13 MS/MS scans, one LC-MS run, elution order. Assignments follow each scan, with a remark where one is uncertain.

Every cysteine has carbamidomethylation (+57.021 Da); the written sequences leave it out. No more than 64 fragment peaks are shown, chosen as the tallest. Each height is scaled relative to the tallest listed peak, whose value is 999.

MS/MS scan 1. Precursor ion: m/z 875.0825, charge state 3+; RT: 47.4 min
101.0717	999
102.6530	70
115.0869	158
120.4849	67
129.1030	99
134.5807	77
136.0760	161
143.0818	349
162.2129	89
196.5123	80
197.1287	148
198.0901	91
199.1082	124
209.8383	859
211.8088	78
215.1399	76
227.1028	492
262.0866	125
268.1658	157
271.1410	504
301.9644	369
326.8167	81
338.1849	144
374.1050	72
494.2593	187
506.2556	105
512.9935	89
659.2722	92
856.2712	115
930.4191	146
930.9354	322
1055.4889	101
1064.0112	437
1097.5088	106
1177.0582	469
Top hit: AAQPEPVAPVEN(+0.98)AGEKEGEEETAAAK 45%
Matched peaks: 101.0717 is Imm-Q, 271.1410 is b3, 1177.0582 is y23^2, 1064.0112 is y21^2, 143.0818 is b2, 494.2593 is internal PEPVA, 115.0869 is a2, 268.1658 is internal PVA, 1055.4889 is y21-NH3^2, 129.1030 is y1-H2O

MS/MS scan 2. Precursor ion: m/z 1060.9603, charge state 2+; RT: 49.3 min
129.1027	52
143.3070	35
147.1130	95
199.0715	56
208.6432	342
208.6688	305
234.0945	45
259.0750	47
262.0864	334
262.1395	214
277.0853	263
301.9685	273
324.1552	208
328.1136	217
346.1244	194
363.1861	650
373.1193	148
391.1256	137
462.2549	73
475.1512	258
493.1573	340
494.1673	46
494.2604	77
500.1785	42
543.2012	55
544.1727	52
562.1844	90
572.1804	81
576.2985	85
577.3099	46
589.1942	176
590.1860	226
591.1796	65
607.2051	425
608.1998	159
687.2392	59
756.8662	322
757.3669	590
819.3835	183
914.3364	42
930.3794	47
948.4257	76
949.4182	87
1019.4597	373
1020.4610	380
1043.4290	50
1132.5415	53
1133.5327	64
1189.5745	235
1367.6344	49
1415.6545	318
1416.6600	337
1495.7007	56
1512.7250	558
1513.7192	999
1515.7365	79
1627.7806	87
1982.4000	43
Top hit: DTEM(+15.99)NPPEGIAENENVTDK via the M+2 peak 99%
Molecular formula: C85H135N23O38S | Explained intensity: 81% | From protein: Methyl-CpG-binding domain-containing protein 11 (MBD11, Q9LW00)
Matched peaks: 1513.7192 is y14 13C, 363.1861 is y3, 757.3669 is y14^2 13C, 1512.7250 is y14, 607.2051 is b5, 1020.4610 is y9 13C, 1019.4597 is y9, 493.1573 is b4, 1416.6600 is y13 13C, 262.0864 is internal M(+15.99)N, 756.8662 is y14^2, 1415.6545 is y13, 277.0853 is internal EM(+15.99), 475.1512 is b4-H2O, 1189.5745 is y11, 590.1860 is b5-NH3, 328.1136 is b3-H2O, 262.1395 is y2, 324.1552 is internal PPE, 346.1244 is b3, 819.3835 is y7, 589.1942 is b5-H2O, 373.1193 is internal EM(+15.99)N-H2O, 391.1256 is internal EM(+15.99)N, 147.1130 is y1, 576.2985 is y5, 494.2604 is internal PPEGI, 948.4257 is y8, 462.2549 is y4, 687.2392 is b6-NH3, 199.0715 is b2-H2O, 1495.7007 is y14-NH3, 543.2012 is b5-CH4SO, 1132.5415 is y10, 129.1027 is y1-H2O, 259.0750 is internal EM(+15.99)-H2O

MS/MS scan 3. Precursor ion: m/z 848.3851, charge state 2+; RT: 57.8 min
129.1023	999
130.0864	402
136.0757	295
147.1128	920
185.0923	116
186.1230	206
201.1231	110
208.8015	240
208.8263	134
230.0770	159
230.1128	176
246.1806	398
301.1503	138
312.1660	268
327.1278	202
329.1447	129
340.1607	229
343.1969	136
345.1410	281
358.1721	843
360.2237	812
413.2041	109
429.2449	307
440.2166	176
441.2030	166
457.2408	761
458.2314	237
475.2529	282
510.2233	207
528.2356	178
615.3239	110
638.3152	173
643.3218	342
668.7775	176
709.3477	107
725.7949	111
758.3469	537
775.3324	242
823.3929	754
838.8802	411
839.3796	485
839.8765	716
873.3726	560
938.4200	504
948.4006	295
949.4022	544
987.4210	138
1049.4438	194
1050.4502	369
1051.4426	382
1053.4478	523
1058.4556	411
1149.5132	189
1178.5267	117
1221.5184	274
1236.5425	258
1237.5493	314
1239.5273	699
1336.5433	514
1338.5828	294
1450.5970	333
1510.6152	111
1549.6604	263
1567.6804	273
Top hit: QTDLSVTPADEEEMK via the M+3 peak 85%
Molecular formula: C69H113N17O30S | Explained intensity: 24%
Matched peaks: 129.1023 is y1-H2O, 147.1128 is y1, 949.4022 is y8 13C, 130.0864 is y1-NH3, 1050.4502 is y9 13C, 948.4006 is y8, 345.1410 is b3, 458.2314 is b4, 327.1278 is b3-H2O, 1049.4438 is y9, 528.2356 is b5-NH3, 230.1128 is b2, 440.2166 is b4-H2O, 441.2030 is b4-NH3

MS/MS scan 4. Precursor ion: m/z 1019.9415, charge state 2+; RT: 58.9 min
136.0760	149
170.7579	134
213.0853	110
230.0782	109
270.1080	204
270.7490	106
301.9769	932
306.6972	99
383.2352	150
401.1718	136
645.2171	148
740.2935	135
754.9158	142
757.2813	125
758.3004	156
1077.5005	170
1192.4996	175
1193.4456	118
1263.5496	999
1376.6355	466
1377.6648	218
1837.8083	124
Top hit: NDGPDYIADNDSSGSFHVK via the M+1 peak 85%
Molecular formula: C86H124N24O34 | Explained intensity: 56%
Matched peaks: 1263.5496 is y12, 1376.6355 is y13, 270.1080 is internal DGP, 1192.4996 is y11, 1077.5005 is y10, 758.3004 is b7-NH3, 383.2352 is y3, 136.0760 is Imm-Y, 645.2171 is b6-NH3, 213.0853 is internal PD, 230.0782 is b2

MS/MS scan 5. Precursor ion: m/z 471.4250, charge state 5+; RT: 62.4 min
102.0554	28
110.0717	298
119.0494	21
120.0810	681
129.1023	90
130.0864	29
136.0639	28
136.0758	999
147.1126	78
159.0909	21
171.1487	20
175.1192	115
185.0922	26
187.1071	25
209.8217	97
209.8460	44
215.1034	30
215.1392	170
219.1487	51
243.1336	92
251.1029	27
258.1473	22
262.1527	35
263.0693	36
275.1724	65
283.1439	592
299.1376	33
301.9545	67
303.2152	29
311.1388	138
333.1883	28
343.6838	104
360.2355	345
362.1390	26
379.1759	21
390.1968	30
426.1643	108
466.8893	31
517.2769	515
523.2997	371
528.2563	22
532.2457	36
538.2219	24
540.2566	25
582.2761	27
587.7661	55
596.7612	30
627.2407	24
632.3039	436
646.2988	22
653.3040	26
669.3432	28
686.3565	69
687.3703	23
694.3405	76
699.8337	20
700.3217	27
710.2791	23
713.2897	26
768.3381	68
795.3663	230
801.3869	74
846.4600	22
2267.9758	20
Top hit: IETGHSDTIHDVVM(+15.99)DYYGKR via the M+1 peak 90%
Molecular formula: C101H154N28O35S | Explained intensity: 42% | From protein: Protein transport protein SEC13 homolog A (SEC13A, Q9SRI1)
Matched peaks: 136.0758 is Imm-Y, 523.2997 is y4, 360.2355 is y3, 110.0717 is Imm-H, 215.1392 is a2, 175.1192 is y1, 343.6838 is y5^2, 243.1336 is b2, 801.3869 is y6, 686.3565 is y5, 263.0693 is internal M(+15.99)D, 262.1527 is y4^2, 466.8893 is y11^3, 215.1034 is internal DV, 303.2152 is y2, 669.3432 is y5-NH3, 102.0554 is Imm-E, 653.3040 is b12^2, 362.1390 is internal VM(+15.99)D, 187.1071 is internal DV-CO, 699.8337 is y11^2

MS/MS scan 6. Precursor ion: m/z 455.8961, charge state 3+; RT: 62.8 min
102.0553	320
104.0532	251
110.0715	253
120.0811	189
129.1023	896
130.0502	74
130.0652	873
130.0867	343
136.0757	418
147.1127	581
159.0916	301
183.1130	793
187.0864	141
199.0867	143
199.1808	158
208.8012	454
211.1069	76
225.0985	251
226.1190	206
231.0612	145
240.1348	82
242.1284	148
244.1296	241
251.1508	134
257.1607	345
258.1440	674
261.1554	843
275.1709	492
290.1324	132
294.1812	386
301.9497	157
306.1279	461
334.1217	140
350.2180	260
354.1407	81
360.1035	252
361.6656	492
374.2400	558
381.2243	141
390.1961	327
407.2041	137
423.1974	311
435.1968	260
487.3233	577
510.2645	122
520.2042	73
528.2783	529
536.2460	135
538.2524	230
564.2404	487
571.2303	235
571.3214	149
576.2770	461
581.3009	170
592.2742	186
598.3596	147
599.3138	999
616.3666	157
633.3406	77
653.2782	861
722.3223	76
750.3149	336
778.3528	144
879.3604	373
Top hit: ERLEAIDDEFK via the M+1 peak 99%
Molecular formula: C59H93N15O22 | Explained intensity: 31%
Matched peaks: 599.3138 is b5, 129.1023 is y1-H2O, 653.2782 is y5, 147.1127 is y1, 528.2783 is b4, 294.1812 is y2, 130.0867 is y1-NH3, 102.0553 is a1, 360.1035 is internal DDE, 538.2524 is y4, 120.0811 is Imm-F, 581.3009 is b5-H2O, 571.3214 is a5, 381.2243 is b3-H2O, 536.2460 is b9^2, 510.2645 is b4-H2O

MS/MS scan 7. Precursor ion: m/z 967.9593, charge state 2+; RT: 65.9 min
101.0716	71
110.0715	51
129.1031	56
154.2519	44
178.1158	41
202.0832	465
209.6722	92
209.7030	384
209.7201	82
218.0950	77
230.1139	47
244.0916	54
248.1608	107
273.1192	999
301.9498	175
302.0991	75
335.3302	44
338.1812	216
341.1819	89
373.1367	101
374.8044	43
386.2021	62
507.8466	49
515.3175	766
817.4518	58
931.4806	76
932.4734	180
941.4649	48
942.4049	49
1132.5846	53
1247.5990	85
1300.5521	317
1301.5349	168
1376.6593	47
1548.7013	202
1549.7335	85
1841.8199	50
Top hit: SNALGDEDSLDATEPGLTK via the M+2 peak 90%
Molecular formula: C79H129N21O35 | Explained intensity: 46%
Matched peaks: 273.1192 is b3, 515.3175 is y5, 202.0832 is b2, 248.1608 is y2, 931.4806 is y9, 302.0991 is internal GDE, 386.2021 is b4, 129.1031 is y1-H2O

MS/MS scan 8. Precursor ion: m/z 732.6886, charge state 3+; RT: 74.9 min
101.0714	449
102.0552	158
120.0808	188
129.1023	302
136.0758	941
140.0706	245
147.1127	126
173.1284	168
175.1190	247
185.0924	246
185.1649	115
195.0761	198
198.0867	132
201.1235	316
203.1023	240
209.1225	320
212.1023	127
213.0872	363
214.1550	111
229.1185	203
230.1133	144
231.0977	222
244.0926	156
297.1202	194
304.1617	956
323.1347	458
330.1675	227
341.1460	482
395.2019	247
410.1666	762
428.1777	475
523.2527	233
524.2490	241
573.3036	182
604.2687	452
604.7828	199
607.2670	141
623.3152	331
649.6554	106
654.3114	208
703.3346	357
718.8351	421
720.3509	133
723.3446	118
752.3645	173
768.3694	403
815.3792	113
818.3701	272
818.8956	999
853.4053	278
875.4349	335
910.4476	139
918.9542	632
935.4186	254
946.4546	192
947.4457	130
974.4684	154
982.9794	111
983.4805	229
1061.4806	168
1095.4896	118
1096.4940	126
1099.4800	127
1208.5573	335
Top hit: ETQSLTVEVFDKDVGQDER via the M+1 peak 99%
Molecular formula: C92H147N25O37 | Explained intensity: 60%
Matched peaks: 818.8956 is y14^2, 304.1617 is y2, 918.9542 is y16^2, 341.1460 is b3-H2O, 428.1777 is b4-H2O, 604.2687 is y5, 101.0714 is Imm-Q, 718.8351 is y12^2, 768.3694 is y13^2, 213.0872 is b2-H2O, 703.3346 is y6, 1208.5573 is y10, 875.4349 is y15^2, 201.1235 is internal SL, 818.3701 is y7, 175.1190 is y1, 203.1023 is a2, 983.4805 is y17^2 13C, 330.1675 is internal TVE, 231.0977 is b2, 654.3114 is y11^2, 229.1185 is internal VE, 604.7828 is y10^2, 946.4546 is y8, 120.0808 is Imm-F, 173.1284 is internal SL-CO, 1061.4806 is y9, 102.0552 is a1, 244.0926 is internal QD, 974.4684 is y17-NH3^2, 230.1133 is internal TQ, 910.4476 is y16-NH3^2, 212.1023 is internal TQ-H2O, 982.9794 is y17^2

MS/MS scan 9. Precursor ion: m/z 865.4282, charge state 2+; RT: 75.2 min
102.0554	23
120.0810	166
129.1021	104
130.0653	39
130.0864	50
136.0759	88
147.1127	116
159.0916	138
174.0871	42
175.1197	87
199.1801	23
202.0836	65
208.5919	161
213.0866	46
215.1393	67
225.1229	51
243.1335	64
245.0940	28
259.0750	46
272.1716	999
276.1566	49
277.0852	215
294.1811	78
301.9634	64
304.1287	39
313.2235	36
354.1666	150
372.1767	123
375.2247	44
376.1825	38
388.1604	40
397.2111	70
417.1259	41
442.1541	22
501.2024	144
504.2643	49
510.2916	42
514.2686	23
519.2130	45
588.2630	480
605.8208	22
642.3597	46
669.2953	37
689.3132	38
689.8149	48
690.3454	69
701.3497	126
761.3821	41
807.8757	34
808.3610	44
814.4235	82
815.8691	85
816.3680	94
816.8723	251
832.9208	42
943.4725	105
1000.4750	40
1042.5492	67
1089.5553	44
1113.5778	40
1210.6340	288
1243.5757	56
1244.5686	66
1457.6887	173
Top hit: ELEM(+15.99)PAVEILPDNDK via the M+1 peak 99%
Molecular formula: C74H121N17O28S | Explained intensity: 39%
Matched peaks: 588.2630 is y5, 1210.6340 is y11, 354.1666 is b3-H2O, 501.2024 is b4-H2O, 701.3497 is y6, 372.1767 is b3, 147.1127 is y1, 943.4725 is y8, 129.1021 is y1-H2O, 814.4235 is y7, 397.2111 is internal PAVE, 215.1393 is a2, 1042.5492 is y9, 243.1335 is b2, 225.1229 is b2-H2O, 130.0864 is y1-NH3, 519.2130 is b4, 832.9208 is precursor-CH4SO^2, 510.2916 is internal PAVEI, 1113.5778 is y10, 376.1825 is y3, 669.2953 is b6-H2O, 102.0554 is a1, 605.8208 is y11^2, 442.1541 is internal PDND

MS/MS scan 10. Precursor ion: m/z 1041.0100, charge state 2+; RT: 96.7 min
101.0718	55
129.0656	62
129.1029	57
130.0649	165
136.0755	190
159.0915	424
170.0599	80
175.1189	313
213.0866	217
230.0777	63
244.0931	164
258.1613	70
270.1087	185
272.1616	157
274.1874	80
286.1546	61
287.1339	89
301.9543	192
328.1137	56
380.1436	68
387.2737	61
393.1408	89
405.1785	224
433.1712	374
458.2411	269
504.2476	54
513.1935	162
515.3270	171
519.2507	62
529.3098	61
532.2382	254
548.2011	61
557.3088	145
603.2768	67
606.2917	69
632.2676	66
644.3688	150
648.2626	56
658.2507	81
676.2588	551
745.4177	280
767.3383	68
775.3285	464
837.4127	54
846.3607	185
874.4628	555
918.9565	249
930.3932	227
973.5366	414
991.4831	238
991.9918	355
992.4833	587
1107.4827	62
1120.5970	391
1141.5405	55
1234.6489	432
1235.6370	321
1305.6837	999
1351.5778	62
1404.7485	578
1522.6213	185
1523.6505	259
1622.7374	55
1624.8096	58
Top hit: GADPDGYVANFVETEQIVR via the M+1 peak 99%
Molecular formula: C91H138N24O32 | Explained intensity: 61%
Matched peaks: 1305.6837 is y11, 1404.7485 is y12, 874.4628 is y7, 676.2588 is b7, 775.3285 is b8, 1234.6489 is y10, 973.5366 is y8, 1120.5970 is y9, 433.1712 is internal PDGY, 175.1189 is y1, 745.4177 is y6, 532.2382 is internal PDGYV, 918.9565 is y16^2, 213.0866 is internal DP, 136.0755 is Imm-Y, 846.3607 is b9, 270.1087 is internal PDG, 515.3270 is y4, 244.0931 is b3, 513.1935 is b6, 644.3688 is y5, 658.2507 is b7-H2O, 274.1874 is y2, 603.2768 is internal PDGYVA, 129.0656 is b2, 1107.4827 is b11, 387.2737 is y3, 1624.8096 is y14, 328.1137 is internal DPD, 648.2626 is a7, 101.0718 is a2

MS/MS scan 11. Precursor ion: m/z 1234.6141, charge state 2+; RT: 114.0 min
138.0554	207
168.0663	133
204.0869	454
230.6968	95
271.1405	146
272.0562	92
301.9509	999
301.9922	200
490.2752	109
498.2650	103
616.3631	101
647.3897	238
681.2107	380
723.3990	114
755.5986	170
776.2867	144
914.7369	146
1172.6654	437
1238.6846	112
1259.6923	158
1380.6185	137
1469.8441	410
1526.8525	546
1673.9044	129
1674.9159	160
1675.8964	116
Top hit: M(+15.99)SEDSDIFGPISPVLSEPYVLR via the M+1 peak 90%
Molecular formula: C110H171N25O37S | Explained intensity: 43%
Matched peaks: 1526.8525 is y14, 1172.6654 is y10, 1469.8441 is y13, 681.2107 is b6, 647.3897 is y5, 1674.9159 is y15 13C, 1259.6923 is y11, 776.2867 is b7-H2O, 1673.9044 is y15

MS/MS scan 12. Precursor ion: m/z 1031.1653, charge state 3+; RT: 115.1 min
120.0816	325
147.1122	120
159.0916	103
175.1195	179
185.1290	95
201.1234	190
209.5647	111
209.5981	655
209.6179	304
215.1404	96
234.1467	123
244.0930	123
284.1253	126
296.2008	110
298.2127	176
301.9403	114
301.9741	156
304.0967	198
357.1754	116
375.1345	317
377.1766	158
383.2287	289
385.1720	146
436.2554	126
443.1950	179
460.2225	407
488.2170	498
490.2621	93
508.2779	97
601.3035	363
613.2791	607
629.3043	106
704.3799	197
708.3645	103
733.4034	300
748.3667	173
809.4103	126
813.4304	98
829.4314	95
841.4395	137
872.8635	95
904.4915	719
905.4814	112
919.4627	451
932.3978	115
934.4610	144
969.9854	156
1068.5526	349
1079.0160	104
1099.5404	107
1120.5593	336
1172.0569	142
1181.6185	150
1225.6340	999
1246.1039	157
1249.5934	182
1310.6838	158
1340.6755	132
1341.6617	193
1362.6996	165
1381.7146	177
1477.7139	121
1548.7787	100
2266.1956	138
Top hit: MGDALLFWSMTPDATLDPSSLHGGCAVIK via the M+1 peak 99%
Molecular formula: C136H212N34O42S3 | Explained intensity: 42% | From protein: Probable prolyl 4-hydroxylase 10 (P4H10, F4JZ24)
Matched peaks: 1225.6340 is y12, 488.2170 is b5, 919.4627 is y18^2, 460.2225 is a5, 601.3035 is b6, 120.0816 is Imm-F, 375.1345 is b4, 304.0967 is b3, 704.3799 is y7, 298.2127 is internal ALL, 748.3667 is b7, 969.9854 is y19^2, 385.1720 is internal TPDA, 934.4610 is b8, 1172.0569 is y22^2, 841.4395 is y8, 1340.6755 is y13, 284.1253 is internal PDA, 244.0930 is internal GDA, 147.1122 is y1, 357.1754 is internal GDAL, 1079.0160 is y21^2, 159.0916 is Imm-W, 813.4304 is y16^2

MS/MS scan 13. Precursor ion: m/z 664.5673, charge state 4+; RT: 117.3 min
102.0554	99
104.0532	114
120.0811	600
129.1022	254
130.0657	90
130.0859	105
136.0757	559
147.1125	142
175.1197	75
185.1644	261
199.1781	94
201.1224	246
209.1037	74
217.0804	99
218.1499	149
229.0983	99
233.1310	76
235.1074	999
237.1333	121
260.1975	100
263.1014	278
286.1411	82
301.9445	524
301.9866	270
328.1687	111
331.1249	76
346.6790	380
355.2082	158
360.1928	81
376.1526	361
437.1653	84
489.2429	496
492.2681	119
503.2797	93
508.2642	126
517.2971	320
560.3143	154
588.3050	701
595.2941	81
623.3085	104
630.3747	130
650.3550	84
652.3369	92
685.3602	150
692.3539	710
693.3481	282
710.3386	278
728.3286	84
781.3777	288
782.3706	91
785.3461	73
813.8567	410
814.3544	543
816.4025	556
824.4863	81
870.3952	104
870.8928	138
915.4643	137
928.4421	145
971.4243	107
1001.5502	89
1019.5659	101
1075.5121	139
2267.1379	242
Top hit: VEM(+15.99)IVPMVIGDYTDFFASMHHAK via the M+1 peak 99%
Molecular formula: C120H180N28O34S3 | Explained intensity: 66%
Matched peaks: 235.1074 is internal DF-CO, 588.3050 is b5, 120.0811 is Imm-F, 136.0757 is Imm-Y, 816.4025 is b7, 814.3544 is y14^2 13C, 489.2429 is b4, 813.8567 is y14^2, 376.1526 is b3, 781.3777 is y7, 710.3386 is y6, 263.1014 is internal DF, 129.1022 is y1-H2O, 201.1224 is a2, 355.2082 is y3, 560.3143 is a5, 685.3602 is b6, 218.1499 is y2, 928.4421 is y8, 147.1125 is y1, 1075.5121 is y9, 870.8928 is y15^2 13C, 915.4643 is b8, 492.2681 is y4, 104.0532 is Imm-M, 328.1687 is internal VPM, 130.0859 is y1-NH3, 870.3952 is y15^2, 623.3085 is y5, 229.0983 is internal PM, 102.0554 is Imm-E, 217.0804 is internal TD, 437.1653 is internal GDYT, 286.1411 is internal IGD, 360.1928 is internal M(+15.99)IV, 209.1037 is internal HA, 785.3461 is y13^2

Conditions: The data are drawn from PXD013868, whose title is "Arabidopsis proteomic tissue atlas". Material from Arabidopsis thaliana was analysed. Atlas of the proteome and phosphoproteome of 30 tissues of Arabidopsis thaliana Col-0, with protein complex profiling by size-exclusion chromatography in leaf, flower and root, and a seed protein chase experiment with cycloheximide or MG132 over 8 to 24 h. Each sample was deeply fractionated offline, so runs are fractions of samples. Sample details: strain: Columbia-0; genotype: wild type. enzyme=trypsin. Instrument = Q Exactive HF; fragmentation = HCD.